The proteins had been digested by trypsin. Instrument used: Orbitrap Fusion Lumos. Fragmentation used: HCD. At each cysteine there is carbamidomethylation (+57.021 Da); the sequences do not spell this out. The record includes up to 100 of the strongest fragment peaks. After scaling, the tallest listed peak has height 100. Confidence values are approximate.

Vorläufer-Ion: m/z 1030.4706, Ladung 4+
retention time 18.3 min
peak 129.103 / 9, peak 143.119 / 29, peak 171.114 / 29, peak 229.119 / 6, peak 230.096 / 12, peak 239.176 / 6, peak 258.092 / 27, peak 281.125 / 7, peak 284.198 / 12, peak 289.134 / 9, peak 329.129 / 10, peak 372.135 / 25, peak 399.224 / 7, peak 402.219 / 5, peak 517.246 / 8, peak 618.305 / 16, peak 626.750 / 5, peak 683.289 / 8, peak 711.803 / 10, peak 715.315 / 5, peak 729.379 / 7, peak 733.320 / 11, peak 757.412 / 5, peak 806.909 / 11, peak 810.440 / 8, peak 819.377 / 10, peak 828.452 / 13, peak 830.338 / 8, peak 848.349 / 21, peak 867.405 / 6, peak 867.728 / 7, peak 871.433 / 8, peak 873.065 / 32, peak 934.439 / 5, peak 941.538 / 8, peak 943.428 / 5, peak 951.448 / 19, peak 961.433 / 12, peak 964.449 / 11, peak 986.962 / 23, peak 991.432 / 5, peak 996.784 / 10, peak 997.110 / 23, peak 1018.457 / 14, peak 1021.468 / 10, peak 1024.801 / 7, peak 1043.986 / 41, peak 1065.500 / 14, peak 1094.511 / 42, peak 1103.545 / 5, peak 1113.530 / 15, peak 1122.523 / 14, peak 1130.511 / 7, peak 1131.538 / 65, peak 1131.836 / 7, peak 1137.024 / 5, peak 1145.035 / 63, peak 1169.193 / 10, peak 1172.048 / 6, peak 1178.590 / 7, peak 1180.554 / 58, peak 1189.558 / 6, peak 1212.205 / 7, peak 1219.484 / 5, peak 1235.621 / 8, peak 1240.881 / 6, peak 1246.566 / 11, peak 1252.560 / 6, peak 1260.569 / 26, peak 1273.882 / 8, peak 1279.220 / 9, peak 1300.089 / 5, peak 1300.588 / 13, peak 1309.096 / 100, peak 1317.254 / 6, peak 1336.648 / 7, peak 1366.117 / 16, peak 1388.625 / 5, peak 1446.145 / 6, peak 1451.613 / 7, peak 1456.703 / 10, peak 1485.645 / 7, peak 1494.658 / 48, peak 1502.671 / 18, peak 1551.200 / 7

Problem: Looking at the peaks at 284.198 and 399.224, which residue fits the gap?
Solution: With a residue mass of 115.027, aspartate (D) matches the gap of 115.026.

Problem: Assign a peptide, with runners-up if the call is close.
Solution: GLLDSEDCKLPCNPCATTNACERPIGPCISNPCVSR, confident

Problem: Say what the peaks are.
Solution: 1309.096 y23^2+, 1131.538 b10, 1145.035 y20^2+, 1180.554 y21^2+, 1494.658 y26^2+, 1094.511 y19^2+, 1043.986 y18^2+, 873.065 y23^3+, 143.119 a2, 171.114 b2, 258.092 int(PC), 1260.569 y22^2+, 372.135 int(PCN), 986.962 y17^2+, 997.110 y26^3+ iso1, 951.448 y16^2+, 1502.671 b13, 618.305 y5, 1366.117 y24^2+, 1113.530 b10-H2O, 1018.457 b9, 1300.588 y23-NH3^2+, 230.096 int(PC-CO), 284.198 b3, 1246.566 y11, 806.909 y14^2+, 819.377 y7, 329.129 int(PCA), 996.784 y26^3+, 1456.703 y13, 289.134 int(CK), 1279.220 y33^3+, 871.433 y15^2+, 517.246 int(DCKL), 399.224 b4, 1551.200 y27^2+, 1485.645 b13-NH3, 1130.511 y29^3+, 1446.145 y25^2+, 229.119 int(LD), 1172.048 y21-NH3^2+, 1189.558 y10, 1240.881 y32^3+, 1103.545 a10, 1388.625 b12, 402.219 int(CKL), 1300.089 y23-H2O^2+

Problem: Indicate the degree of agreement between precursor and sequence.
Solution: m/z calculated: 1030.4624. Resulting error: +7.9 ppm.